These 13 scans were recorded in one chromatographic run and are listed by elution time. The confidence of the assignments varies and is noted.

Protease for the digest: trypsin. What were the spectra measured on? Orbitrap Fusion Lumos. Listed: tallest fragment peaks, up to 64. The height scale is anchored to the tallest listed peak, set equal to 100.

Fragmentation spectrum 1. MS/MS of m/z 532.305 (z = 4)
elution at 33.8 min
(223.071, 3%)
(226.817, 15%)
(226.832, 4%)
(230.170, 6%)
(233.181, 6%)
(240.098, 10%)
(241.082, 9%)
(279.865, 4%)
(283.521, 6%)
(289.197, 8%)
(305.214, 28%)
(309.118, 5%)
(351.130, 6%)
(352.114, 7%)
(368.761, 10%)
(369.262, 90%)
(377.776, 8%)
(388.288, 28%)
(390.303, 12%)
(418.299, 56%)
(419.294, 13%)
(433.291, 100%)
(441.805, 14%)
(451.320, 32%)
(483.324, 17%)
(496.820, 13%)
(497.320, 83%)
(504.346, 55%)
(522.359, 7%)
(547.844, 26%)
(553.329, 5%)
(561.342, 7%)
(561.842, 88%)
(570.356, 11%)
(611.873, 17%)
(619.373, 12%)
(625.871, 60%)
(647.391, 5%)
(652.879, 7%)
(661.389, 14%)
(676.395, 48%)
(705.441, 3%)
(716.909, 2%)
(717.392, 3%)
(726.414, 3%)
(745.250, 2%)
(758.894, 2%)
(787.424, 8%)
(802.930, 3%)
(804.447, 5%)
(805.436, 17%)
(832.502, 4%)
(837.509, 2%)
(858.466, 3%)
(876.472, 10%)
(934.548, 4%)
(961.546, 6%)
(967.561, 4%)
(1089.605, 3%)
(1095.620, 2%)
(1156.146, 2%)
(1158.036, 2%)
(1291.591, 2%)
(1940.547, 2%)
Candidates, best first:
#1 [TMTpro]-K[TMTpro]QQEQAEGN[Ammonia-loss]AK[TMTpro] (confidence 0.75)
Ion assignments: {"433.291": "b(2) 2+", "369.262": "b(1) 2+", "561.842": "b(4) 2+", "497.320": "b(3) 2+", "625.871": "b(5) 2+", "504.346": "y(2)-H2O", "676.395": "y(4)", "451.320": "y(1)", "305.214": "tag ion", "805.436": "y(5)", "661.389": "b(6) 2+", "619.373": "y(3)", "876.472": "y(6)", "787.424": "y(5)-H2O", "522.359": "y(2)", "652.879": "b(6)-NH3 2+", "553.329": "b(4)-NH3 2+", "717.392": "b(7)-NH3 2+", "858.466": "y(6)-H2O", "802.930": "b(9) 2+", "716.909": "b(7)-H2O 2+"}

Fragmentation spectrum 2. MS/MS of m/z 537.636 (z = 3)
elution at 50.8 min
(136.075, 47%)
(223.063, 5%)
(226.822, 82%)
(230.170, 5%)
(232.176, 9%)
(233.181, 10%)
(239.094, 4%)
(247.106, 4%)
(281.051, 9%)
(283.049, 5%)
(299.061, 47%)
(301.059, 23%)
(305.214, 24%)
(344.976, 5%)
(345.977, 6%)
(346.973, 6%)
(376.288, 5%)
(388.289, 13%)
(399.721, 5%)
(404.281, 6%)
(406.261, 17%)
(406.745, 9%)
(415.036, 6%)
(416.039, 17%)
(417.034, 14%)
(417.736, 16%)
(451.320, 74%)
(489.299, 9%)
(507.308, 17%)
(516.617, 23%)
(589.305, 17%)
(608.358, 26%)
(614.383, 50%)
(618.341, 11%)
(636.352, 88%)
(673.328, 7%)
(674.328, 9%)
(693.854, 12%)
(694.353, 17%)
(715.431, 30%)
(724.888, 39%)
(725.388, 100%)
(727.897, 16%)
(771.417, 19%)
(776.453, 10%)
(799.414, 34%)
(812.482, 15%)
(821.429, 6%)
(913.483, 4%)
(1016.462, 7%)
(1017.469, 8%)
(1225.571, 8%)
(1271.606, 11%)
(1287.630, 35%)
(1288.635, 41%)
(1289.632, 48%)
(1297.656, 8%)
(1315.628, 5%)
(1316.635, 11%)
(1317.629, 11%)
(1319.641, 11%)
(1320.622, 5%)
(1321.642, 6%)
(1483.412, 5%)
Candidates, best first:
#1 [TMTpro]-TTEYPTYK[TMTpro] (confidence 0.99)
Mods: a TMTpro tag on the N-terminus and a TMTpro tag on K8
Backbone bonds with an ion: 7 of 7
Peptide ends: one end was not made by the enzyme
Order taken from the database: none
Ion assignments: {"636.352": "b(3)", "451.320": "y(1)", "614.383": "y(2)", "136.075": "immonium Y", "799.414": "b(4)", "715.431": "y(3)", "608.358": "a(3)", "305.214": "tag ion", "771.417": "a(4)", "406.261": "b(1)", "507.308": "b(2)", "812.482": "y(4)", "618.341": "b(3)-H2O", "406.745": "y(4) 2+", "489.299": "b(2)-H2O"}

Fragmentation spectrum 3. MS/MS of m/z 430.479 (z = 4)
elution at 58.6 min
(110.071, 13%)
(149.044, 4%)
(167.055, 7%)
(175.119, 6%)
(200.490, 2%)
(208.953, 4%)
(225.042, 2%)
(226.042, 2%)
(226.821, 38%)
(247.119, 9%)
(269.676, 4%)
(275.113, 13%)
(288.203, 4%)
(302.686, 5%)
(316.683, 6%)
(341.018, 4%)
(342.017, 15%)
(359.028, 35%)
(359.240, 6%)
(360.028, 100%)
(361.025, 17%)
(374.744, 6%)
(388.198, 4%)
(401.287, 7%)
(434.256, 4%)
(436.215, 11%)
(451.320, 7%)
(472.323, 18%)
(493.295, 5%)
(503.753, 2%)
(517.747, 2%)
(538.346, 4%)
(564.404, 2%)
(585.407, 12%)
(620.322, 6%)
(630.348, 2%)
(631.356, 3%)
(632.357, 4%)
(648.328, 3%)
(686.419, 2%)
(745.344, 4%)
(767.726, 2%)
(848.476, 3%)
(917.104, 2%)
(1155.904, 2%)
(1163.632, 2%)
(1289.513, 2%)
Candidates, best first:
#1 [TMTpro]-EAN[Deamidated]HNYFHLLR (confidence 0.95)
Mods: a TMTpro tag on the N-terminus and deamidation on N3
Backbone bonds with an ion: 8 of 10
From protein: NAD kinase (nadK, Q6MII5)
Residues: 284-294
Order taken from the database: A2-N3, H4-N5
Ion assignments: {"110.071": "immonium H", "436.215": "b(5) 2+", "401.287": "y(3)", "620.322": "b(3)", "175.119": "y(1)", "538.346": "y(4)", "434.256": "b(1)", "288.203": "y(2)", "269.676": "y(4) 2+", "848.476": "y(6)", "517.747": "b(6) 2+"}

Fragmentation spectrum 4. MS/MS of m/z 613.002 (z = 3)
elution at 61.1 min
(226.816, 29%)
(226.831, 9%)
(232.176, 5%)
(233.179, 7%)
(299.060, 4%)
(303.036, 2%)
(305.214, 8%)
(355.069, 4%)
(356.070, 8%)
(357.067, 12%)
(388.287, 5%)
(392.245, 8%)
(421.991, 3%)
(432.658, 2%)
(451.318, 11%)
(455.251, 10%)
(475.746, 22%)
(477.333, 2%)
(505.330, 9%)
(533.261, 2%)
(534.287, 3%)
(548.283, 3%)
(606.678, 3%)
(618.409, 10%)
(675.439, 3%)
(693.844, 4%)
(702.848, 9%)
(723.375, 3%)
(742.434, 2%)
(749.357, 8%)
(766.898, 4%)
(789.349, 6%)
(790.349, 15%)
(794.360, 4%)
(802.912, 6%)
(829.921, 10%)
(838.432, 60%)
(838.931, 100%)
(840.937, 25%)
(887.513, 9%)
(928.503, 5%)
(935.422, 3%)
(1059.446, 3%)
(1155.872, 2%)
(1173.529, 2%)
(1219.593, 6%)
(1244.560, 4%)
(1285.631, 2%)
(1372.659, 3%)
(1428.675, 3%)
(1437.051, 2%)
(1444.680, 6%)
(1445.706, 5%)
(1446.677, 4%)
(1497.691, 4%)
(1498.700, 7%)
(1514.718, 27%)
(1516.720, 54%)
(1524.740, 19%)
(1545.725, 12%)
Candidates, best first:
#1 [TMTpro]-SLIGPDGEQYK[TMTpro] with a sodium ion in place of a proton (+21.982 Da); the site is not settled (confidence 0.40)
Ion assignments: {"475.746": "y(5) 2+", "451.318": "y(1)", "618.409": "b(3)", "887.513": "b(6)", "505.330": "b(2)", "305.214": "tag ion", "392.245": "b(1)", "1219.593": "y(8)", "675.439": "b(4)", "723.375": "y(10) 2+", "477.333": "a(2)", "742.434": "y(3)", "533.261": "y(6) 2+"}

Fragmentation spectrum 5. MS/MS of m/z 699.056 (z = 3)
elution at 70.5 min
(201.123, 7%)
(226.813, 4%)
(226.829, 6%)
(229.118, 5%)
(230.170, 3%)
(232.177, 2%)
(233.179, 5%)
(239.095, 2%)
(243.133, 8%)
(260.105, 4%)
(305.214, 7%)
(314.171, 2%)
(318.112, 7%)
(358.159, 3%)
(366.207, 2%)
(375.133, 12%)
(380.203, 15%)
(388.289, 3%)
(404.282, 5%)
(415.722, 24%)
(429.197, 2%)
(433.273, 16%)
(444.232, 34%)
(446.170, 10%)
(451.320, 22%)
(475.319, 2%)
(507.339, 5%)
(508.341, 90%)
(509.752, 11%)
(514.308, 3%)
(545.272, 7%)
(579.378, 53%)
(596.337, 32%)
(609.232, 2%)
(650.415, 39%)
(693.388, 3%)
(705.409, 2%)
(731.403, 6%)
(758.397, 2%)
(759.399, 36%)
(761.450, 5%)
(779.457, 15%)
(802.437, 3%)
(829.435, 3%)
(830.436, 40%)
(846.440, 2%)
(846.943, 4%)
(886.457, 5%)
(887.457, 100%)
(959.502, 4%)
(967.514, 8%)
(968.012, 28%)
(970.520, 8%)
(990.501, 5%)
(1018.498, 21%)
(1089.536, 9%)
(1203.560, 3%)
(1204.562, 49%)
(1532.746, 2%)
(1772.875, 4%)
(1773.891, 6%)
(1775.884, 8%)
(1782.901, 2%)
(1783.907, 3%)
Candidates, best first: none found

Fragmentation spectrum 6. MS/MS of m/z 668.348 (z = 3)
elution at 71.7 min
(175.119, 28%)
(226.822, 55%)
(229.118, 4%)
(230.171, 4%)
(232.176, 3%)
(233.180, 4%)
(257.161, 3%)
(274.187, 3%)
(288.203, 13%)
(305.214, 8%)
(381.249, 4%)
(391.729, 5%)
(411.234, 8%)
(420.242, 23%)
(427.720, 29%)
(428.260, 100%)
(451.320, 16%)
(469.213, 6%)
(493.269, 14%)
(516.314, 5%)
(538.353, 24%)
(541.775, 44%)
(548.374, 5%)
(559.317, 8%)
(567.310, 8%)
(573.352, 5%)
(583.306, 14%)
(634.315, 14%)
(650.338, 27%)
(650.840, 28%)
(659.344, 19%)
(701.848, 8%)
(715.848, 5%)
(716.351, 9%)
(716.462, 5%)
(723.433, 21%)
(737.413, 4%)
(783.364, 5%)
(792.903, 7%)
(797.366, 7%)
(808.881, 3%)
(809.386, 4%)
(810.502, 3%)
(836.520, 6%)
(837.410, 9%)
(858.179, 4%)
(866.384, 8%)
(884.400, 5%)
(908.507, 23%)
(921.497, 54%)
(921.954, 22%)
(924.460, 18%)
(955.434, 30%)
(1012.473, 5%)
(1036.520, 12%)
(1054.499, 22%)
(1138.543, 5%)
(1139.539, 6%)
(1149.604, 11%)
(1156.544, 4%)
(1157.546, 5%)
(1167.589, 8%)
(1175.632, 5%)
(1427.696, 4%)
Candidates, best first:
#1 [TMTpro]-DRYDLN[Deamidated]GQYWLVR (confidence 0.99)
Mods: a TMTpro tag on the N-terminus and deamidation on N6
Backbone bonds with an ion: 10 of 12
From protein: Putative soluble lytic transglycosylase (mltE, Q6MNV6)
Residues: 412-424
Order taken from the database: Y3-D4, G7-Q8
Ion assignments: {"921.497": "y(7)", "541.775": "b(6) 2+", "427.720": "b(4) 2+", "175.119": "y(1)", "420.242": "b(1)", "634.315": "b(8) 2+", "1036.520": "y(8)", "1149.604": "y(9)", "837.410": "b(4)-NH3", "305.214": "tag ion", "559.317": "b(2)-NH3", "573.352": "y(4)", "715.848": "b(9) 2+", "809.386": "b(10) 2+ 13C", "1427.696": "y(11)", "274.187": "y(2)", "257.161": "y(2)-NH3", "808.881": "b(10) 2+"}

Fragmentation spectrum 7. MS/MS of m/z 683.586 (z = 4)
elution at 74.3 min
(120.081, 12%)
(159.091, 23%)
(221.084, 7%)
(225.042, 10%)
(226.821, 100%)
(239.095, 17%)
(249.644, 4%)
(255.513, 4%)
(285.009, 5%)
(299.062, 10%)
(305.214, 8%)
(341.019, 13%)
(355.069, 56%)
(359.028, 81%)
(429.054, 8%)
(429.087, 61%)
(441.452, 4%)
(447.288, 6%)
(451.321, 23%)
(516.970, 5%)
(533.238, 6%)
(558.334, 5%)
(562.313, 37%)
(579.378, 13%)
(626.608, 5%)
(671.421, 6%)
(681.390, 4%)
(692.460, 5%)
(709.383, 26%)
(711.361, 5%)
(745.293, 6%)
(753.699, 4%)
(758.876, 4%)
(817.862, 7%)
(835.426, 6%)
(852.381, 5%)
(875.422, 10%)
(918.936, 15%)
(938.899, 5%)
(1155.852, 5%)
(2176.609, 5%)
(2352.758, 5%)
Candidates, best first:
#1 [TMTpro]-AADFWSAEEYHQDYLQK[TMTpro] with a sodium ion in place of a proton (+21.982 Da); the site is not settled (confidence 0.90)
From protein: Peptide methionine sulfoxide reductase MsrA (msrA, Q6MP12)
Residues: 167-183
Ion assignments: {"562.313": "b(3)", "709.383": "b(4)", "159.091": "immonium W", "451.321": "y(1)", "918.936": "y(12) 2+", "579.378": "y(2)", "120.081": "immonium F", "875.422": "y(11) 2+", "305.214": "tag ion", "447.288": "b(2)", "692.460": "y(3)", "938.899": "b(13) 2+", "681.390": "a(4)"}

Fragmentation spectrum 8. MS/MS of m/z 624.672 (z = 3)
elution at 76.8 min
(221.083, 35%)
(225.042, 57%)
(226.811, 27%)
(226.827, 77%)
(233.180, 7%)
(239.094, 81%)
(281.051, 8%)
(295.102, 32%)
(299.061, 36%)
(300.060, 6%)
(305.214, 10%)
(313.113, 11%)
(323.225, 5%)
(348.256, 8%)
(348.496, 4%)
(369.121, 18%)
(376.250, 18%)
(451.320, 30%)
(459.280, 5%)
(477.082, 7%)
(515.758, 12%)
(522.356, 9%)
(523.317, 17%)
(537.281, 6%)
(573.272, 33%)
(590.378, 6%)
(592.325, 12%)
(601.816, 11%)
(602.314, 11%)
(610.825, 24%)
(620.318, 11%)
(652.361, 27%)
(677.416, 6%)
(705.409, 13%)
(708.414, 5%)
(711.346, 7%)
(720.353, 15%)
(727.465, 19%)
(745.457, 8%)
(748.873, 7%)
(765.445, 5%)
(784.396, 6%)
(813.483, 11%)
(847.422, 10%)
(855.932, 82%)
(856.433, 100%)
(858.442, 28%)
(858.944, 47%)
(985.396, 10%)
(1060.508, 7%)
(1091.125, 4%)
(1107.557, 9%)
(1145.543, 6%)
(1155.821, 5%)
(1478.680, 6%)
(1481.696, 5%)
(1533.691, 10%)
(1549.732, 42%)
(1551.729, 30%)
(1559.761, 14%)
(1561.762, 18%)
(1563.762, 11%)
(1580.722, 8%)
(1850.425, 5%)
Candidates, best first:
#1 [TMTpro]-AFEIGADDYIK[TMTpro] + a sodium ion in place of a proton (+21.982 Da) (site open) (confidence 0.90)
From protein: Putative transcriptional regulator PhoB-like (Bd0374, Q6MQT6)
Residues: 135-145
Ion assignments: {"451.320": "y(1)", "652.361": "b(3)", "610.825": "y(8) 2+", "727.465": "y(3)", "376.250": "b(1)", "523.317": "b(2)", "602.314": "y(8)-NH3 2+", "601.816": "y(8)-H2O 2+", "305.214": "tag ion", "1107.557": "y(7)", "348.256": "a(1)", "748.873": "y(10) 2+", "1145.543": "b(8)", "765.445": "b(4)"}

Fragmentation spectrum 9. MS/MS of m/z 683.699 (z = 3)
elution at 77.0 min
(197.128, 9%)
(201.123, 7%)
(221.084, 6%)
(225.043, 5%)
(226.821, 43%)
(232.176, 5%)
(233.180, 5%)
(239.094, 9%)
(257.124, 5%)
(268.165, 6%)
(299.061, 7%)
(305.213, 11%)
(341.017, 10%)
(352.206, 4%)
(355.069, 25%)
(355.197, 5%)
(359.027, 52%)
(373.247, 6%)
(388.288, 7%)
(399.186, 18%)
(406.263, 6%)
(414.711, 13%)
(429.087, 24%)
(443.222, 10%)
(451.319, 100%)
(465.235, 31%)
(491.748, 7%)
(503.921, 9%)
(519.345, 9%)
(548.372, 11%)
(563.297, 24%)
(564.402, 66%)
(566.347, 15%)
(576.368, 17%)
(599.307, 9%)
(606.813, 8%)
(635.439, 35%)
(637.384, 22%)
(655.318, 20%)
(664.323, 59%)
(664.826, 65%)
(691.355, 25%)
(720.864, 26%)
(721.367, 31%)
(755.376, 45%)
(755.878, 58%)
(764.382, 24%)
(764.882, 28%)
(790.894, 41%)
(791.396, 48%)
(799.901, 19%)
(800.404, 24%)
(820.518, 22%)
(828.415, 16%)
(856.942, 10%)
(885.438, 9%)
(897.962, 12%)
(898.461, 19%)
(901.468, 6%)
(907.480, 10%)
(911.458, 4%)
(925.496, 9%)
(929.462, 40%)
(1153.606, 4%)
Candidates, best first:
#1 [TMTpro]-TLGFN[Deamidated]SLDQMADK[TMTpro] (confidence 0.98)
Mods: a TMTpro tag on the N-terminus, deamidation on N5 and a TMTpro tag on K13
Backbone bonds with an ion: 8 of 12
From protein: Glycine dehydrogenase (decarboxylating) (gcvP, Q6MPZ6)
Residues: 30-42
Order taken from the database: F4-S6, L7-D8, Q9-M10
Ion assignments: {"451.319": "y(1)", "637.384": "y(3)", "655.318": "y(9)-NH3 2+", "576.368": "b(3)", "566.347": "y(2)", "305.213": "tag ion", "548.372": "a(3)", "907.480": "b(6)-H2O", "925.496": "b(6)", "519.345": "b(2)", "406.263": "b(1)", "1153.606": "b(8)"}

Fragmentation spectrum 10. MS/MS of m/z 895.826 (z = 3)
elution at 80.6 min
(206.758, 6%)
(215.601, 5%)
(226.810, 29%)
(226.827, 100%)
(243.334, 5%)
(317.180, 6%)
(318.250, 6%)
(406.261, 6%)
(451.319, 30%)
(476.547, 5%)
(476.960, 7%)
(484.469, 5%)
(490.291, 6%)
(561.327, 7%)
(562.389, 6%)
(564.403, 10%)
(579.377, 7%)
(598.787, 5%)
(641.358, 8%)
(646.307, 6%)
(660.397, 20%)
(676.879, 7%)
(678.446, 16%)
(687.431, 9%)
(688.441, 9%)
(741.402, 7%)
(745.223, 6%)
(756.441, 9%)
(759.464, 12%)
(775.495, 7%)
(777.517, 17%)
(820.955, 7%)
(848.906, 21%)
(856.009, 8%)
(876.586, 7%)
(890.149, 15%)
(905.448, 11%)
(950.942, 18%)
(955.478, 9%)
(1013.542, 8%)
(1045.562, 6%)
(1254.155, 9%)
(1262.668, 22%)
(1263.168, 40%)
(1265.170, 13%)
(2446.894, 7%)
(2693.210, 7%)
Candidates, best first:
#1 [TMTpro]-GQAVVNGDEVSAENIVVNLK[TMTpro] + a sodium ion in place of a proton (+21.982 Da) (site open) (confidence 0.90)
From protein: Lipid/polyisoprenoid-binding YceI-like domain-containing protein (Bd2527, Q6MK83)
Residues: 43-62
Ion assignments: {"451.319": "y(1)", "660.397": "b(4)", "777.517": "y(4)", "678.446": "y(3)", "890.149": "precursor-NH3 3+", "759.464": "b(5)", "564.403": "y(2)", "756.441": "y(11) 2+", "955.478": "y(15)-NH3 2+", "1013.542": "y(16) 2+", "820.955": "y(12) 2+", "561.327": "b(3)", "876.586": "y(5)", "1045.562": "b(8)", "490.291": "b(2)"}

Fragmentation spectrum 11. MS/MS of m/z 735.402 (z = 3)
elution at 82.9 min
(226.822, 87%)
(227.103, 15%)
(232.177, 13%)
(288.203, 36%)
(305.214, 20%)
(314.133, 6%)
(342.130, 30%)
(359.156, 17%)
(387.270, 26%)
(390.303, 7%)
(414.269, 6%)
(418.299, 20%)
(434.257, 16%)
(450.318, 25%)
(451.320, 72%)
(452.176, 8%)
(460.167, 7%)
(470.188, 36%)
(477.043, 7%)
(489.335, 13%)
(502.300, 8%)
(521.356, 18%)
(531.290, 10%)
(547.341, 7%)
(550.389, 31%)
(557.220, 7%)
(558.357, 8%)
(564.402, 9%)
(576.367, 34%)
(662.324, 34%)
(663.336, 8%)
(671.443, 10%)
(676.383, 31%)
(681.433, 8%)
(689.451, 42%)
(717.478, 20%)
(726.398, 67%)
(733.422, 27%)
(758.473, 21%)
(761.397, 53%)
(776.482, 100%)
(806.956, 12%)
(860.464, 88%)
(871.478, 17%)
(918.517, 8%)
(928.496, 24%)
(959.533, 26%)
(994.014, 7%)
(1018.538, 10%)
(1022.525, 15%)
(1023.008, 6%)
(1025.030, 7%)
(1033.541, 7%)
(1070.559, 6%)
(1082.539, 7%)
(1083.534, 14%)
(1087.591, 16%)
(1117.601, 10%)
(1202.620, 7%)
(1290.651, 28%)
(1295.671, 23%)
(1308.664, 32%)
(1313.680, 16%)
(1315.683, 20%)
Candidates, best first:
#1 [TMTpro]-IASLSPEDQVVVMQN[Deamidated]LR (confidence 0.95)
Mods: a TMTpro tag on the N-terminus and deamidation on N15
Backbone bonds with an ion: 13 of 16
From protein: Iron-containing redox enzyme family protein (Bd2464, Q6MKD5)
Residues: 174-190
Order taken from the database: P6-E7, Q14-N15, L16-R17
Ion assignments: {"776.482": "b(5)", "860.464": "y(7)", "761.397": "y(6)", "689.451": "b(4)", "470.188": "PEDQ internal", "288.203": "y(2)", "662.324": "y(5)", "576.367": "b(3)", "342.130": "PED internal", "959.533": "y(8)", "758.473": "b(5)-H2O", "305.214": "tag ion", "418.299": "b(1)", "1087.591": "y(9)", "489.335": "b(2)", "1117.601": "b(8)", "531.290": "y(4)", "671.443": "b(4)-H2O", "558.357": "b(3)-H2O", "390.303": "a(1)", "1202.620": "y(10)", "1070.559": "y(9)-NH3", "314.133": "SPE internal"}

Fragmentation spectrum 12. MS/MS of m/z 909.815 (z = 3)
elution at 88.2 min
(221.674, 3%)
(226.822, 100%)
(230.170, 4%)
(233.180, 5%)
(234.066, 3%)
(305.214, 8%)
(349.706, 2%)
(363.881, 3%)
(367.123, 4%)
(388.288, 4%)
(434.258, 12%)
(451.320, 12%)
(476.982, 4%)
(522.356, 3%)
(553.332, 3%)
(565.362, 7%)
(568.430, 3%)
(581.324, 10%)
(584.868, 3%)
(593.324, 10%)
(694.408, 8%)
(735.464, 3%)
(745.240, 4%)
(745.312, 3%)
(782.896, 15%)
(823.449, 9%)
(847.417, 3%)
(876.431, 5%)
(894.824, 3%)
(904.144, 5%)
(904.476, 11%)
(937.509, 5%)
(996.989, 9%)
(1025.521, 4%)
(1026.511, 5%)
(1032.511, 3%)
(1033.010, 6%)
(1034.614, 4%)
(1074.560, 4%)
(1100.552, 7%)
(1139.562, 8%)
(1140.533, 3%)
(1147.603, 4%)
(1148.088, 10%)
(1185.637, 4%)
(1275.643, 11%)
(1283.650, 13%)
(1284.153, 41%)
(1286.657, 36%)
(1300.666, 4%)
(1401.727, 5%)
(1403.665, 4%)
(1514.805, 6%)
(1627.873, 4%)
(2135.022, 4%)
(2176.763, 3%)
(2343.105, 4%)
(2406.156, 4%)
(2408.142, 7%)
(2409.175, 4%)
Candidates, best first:
#1 [TMTpro]-EFLENYLLTDEGLEAVNK[TMTpro] plus a sodium ion in place of a proton (+21.982 Da), site not determined (confidence 0.90)
From protein: Maltose/maltodextrin-binding periplasmic protein (malE, P0AEX9)
Residues: 304-321
Ion assignments: {"1283.650": "y(9)-NH3", "434.258": "b(1)", "451.320": "y(1)", "904.476": "precursor-NH3 3+ 13C", "581.324": "b(2)", "593.324": "y(8) 2+", "823.449": "b(4)", "305.214": "tag ion", "694.408": "b(3)", "1100.552": "b(6)", "565.362": "y(2)", "1514.805": "y(11)", "1401.727": "y(10)", "904.144": "precursor-NH3 3+", "1034.614": "y(7)", "1300.666": "y(9)", "1627.873": "y(12)", "1185.637": "y(8)", "1147.603": "y(17) 2+", "735.464": "y(4)", "553.332": "a(2)"}

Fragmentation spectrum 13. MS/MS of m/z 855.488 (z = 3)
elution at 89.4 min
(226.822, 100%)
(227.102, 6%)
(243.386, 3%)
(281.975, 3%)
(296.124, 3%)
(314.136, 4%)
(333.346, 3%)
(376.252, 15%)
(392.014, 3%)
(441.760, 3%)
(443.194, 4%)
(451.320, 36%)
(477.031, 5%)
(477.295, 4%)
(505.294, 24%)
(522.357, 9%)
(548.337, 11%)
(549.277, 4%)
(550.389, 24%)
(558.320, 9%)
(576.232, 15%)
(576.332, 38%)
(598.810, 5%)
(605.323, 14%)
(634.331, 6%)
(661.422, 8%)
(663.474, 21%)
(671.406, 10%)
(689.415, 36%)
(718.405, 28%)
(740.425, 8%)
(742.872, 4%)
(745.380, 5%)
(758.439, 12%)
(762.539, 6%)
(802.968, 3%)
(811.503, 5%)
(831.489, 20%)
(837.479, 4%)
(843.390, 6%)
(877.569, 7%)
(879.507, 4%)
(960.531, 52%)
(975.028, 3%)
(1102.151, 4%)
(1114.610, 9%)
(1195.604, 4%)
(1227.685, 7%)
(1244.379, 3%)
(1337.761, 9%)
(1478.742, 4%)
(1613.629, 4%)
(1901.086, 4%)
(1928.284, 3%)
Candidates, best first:
#1 [TMTpro]-GENILEPGLPESFN[Deamidated]VLVK[TMTpro] (confidence 0.99)
Mods: a TMTpro tag on the N-terminus, deamidation on N14 and a TMTpro tag on K18
Backbone bonds with an ion: 11 of 17
From protein: DNA-directed RNA polymerase subunit beta (rpoB, Q6MJ09)
Residues: 1348-1365
Order taken from the database: G1-N3, P7-G8, P10-F13
Ion assignments: {"960.531": "b(6)", "451.320": "y(1)", "718.405": "b(4)", "550.389": "y(2)", "663.474": "y(3)", "831.489": "b(5)", "576.232": "PESFN[Deamidated] internal", "605.323": "b(3)", "1114.610": "b(8)", "1337.761": "y(9)", "1227.685": "b(9)", "877.569": "y(5)", "762.539": "y(4)", "314.136": "PES internal", "802.968": "y(12) 2+", "296.124": "PES-H2O internal"}